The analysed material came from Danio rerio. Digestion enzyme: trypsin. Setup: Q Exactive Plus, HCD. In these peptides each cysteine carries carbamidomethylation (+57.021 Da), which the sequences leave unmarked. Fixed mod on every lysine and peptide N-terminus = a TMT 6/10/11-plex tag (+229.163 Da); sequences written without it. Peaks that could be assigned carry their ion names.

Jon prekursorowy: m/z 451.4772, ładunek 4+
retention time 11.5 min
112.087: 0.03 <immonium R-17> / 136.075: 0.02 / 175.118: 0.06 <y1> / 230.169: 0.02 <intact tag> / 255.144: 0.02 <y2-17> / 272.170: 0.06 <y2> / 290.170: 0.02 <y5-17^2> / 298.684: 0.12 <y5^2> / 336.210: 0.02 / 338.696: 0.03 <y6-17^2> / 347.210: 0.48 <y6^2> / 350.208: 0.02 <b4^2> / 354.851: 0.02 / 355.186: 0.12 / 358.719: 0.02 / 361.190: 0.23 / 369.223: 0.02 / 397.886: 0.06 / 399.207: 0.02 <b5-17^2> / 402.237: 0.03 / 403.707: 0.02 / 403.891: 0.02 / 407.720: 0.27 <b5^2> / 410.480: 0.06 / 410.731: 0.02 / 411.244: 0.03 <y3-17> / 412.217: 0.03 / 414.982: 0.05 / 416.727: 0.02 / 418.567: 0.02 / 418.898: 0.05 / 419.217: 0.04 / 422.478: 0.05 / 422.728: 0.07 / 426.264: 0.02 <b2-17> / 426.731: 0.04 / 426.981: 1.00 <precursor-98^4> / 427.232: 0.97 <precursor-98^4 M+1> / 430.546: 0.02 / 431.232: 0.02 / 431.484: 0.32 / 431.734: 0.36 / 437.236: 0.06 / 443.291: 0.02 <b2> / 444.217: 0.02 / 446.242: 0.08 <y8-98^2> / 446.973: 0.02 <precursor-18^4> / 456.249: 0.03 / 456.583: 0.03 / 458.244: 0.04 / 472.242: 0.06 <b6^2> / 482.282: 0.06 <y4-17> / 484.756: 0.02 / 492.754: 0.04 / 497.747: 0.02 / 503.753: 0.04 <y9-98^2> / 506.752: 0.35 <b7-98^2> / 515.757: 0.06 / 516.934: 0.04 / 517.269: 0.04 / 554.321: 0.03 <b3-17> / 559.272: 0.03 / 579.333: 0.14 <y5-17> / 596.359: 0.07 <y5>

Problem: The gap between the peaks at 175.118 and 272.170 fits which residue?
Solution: Difference 97.052, in line with proline (P) (residue mass 97.053).

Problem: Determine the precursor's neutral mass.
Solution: 1801.880 Da, which is the difference m/z − 1.00728 multiplied by 4.

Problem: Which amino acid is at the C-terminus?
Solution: Arginine [R].

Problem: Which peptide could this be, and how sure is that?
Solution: RGQQDES[+79.9663]PPARPR (prob. 99%)

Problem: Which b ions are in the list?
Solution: b2, b4, b5 and b6.

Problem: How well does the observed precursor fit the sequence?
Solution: Against the calculated m/z of 451.4770, the error is +0.5 ppm.

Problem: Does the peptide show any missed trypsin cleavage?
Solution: 1 found, after R1.